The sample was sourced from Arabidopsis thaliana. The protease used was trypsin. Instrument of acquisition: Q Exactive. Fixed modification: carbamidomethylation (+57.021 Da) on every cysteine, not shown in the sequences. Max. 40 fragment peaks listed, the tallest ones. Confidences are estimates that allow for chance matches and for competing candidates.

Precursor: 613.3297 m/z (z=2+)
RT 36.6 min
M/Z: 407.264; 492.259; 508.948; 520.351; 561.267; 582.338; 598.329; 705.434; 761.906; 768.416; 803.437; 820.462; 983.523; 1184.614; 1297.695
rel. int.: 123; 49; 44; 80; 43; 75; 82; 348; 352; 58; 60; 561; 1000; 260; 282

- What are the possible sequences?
  1) EIYDGQLFIK | 99%

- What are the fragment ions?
  407.264 (y3); 492.259 (y8^2+); 520.351 (y4); 705.434 (y6); 803.437 (y7-NH3); 820.462 (y7); 983.523 (y8)

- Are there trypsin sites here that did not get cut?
  Zero missed sites.

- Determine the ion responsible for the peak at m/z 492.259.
  The peak at m/z 492.259 is the ion y8^2+, which here means the last 8 residues (YDGQLFIK), charge 2+.

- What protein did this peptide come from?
  (thale cress) hypothetical protein (AT9943_LOCUS15482, A0A7G2EWY0), residues 114 to 123; the same sequence is also encoded elsewhere (other genes: 4).